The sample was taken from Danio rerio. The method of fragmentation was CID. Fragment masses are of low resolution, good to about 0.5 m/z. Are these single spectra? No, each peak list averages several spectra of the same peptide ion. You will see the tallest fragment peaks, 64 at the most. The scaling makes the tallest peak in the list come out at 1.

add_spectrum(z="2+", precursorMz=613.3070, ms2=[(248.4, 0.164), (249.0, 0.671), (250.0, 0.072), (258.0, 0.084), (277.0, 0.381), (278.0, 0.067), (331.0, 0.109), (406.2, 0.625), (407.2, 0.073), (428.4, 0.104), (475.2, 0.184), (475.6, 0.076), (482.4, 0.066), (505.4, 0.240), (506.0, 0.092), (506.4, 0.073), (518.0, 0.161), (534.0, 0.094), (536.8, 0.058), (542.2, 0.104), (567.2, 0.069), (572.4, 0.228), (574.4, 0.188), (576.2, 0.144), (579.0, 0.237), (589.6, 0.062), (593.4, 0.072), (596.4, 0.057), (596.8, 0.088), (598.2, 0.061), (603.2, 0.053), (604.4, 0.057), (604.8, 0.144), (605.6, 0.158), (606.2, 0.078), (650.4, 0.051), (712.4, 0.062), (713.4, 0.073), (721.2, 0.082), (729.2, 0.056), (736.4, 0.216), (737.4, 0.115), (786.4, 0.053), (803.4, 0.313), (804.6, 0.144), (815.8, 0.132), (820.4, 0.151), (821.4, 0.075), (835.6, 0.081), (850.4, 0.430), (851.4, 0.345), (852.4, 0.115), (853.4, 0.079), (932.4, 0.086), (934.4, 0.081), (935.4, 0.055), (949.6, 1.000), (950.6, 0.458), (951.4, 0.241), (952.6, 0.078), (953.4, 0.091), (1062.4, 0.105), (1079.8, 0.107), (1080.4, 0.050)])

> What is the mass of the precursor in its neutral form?
Neutral mass: 1224.599 Da; formula: (m/z − 1.00728) × 2.

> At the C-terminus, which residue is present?
K (lysine).

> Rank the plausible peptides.
YIVNC[Carbamidomethyl]AVMQK (99%)

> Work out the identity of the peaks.
mz,ion
249.0,a2
277.0,b2
406.2,y3
407.2,y3 iso1
475.2,y8(2+)
505.4,y4
576.2,y5
604.4,p-H2O(2+)
650.4,b5
721.2,b6
736.4,y6
737.4,y6 iso1
803.4,b7-NH3
804.6,b7-NH3 iso1
820.4,b7
821.4,b7 iso1
850.4,y7
932.4,y8-NH3
934.4,b8-NH3
935.4,b8-NH3 iso1
949.6,y8
950.6,y8 iso1
1062.4,y9 or b9-NH3

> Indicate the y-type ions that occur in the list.
y3, y4, y5, y6, y7 and y8.

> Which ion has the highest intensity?
The signal at m/z 949.6 is annotated y8: the last 8 residues (VNCAVMQK), charge 1+.

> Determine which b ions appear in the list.
b2, b5, b6 and b7.